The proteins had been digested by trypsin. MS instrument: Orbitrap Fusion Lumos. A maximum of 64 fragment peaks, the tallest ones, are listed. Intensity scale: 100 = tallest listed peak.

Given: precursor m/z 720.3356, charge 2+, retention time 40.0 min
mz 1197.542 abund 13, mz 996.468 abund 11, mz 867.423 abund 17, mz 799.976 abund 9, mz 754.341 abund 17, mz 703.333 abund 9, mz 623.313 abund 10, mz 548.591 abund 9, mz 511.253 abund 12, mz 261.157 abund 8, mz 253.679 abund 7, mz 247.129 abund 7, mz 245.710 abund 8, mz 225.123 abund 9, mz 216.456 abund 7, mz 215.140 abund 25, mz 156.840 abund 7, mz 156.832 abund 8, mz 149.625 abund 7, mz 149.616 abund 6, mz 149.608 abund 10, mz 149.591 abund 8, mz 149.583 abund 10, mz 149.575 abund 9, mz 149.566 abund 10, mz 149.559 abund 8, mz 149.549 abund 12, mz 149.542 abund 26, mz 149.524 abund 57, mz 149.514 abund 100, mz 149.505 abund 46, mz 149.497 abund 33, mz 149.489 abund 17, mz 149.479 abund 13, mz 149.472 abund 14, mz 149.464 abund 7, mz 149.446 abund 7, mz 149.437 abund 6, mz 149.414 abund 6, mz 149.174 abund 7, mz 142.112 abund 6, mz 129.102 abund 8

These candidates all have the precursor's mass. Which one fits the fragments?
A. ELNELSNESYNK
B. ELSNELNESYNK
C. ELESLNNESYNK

B, sequence ELSNELNESYNK. b and y ions matched: 4 for A, 6 for B and 4 for C.

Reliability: 0.99
Identified fragments: 261.157 -> y2, 511.253 -> y4, 754.341 -> y6, 867.423 -> y7, 996.468 -> y8, 1197.542 -> y10, 129.102 -> y1-H2O, 225.123 -> b2-H2O, 215.140 -> a2